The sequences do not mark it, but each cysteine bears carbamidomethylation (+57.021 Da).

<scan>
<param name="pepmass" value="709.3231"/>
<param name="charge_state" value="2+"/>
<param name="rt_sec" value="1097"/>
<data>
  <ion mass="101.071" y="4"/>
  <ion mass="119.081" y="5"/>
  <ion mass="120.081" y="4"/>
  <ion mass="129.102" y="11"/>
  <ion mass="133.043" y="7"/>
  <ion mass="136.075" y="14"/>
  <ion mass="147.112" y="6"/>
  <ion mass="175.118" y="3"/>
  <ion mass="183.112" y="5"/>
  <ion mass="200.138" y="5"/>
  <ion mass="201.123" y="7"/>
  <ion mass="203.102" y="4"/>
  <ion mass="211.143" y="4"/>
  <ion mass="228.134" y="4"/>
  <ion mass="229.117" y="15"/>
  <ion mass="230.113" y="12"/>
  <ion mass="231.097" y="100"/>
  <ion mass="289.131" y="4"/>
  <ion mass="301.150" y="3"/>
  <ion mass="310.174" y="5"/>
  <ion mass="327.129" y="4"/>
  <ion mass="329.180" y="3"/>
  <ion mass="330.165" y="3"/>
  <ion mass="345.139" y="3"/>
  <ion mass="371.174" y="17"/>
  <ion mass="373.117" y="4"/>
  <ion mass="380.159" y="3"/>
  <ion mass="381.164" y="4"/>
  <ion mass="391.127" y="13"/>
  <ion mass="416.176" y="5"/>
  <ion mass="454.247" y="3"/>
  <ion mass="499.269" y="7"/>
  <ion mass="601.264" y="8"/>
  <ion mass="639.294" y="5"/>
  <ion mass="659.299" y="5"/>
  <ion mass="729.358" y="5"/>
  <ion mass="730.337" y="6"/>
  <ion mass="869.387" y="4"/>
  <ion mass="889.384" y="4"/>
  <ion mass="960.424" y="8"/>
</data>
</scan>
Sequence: IDTQACKPLCPD (99%)
Theoretical neutral mass: 1416.6377 Da | Matched intensity: 71% | Backbone bonds with an ion: 8 of 11 | Precursor neutral mass: 1416.632 Da | Residues whose order the peaks leave open: I1-D2, P8-L9, P11-D12
Fragment matches:
y2 +PD	231.097
y3 +C	391.127
y5 +PL	601.264
y6 +K	729.358
y7 +C	889.384
y8 +A	960.424
b2 +ID	229.117
b3 +T	330.165
y3-H2O	373.117
a2	201.123
internal PL	211.143
internal TQ	230.113
internal CK	289.131
internal TQA	301.150
internal DTQ-H2O	327.129
internal DTQ	345.139
internal PLC	371.174
internal DTQA	416.176
internal CKPL	499.269
imm Q	101.071
imm C(cam)	133.043

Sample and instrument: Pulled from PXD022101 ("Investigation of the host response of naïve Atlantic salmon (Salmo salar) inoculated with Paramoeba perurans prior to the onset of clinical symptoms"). The sample under study is from Salmo salar. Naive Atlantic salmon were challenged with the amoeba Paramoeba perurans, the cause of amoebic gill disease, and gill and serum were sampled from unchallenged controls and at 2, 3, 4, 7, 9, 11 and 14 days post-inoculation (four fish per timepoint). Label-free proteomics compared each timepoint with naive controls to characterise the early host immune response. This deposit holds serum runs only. Experimental condition: material: blood serum. Proteolysis was carried out with trypsin. The instrument was Q Exactive, and the fragmentation method was HCD.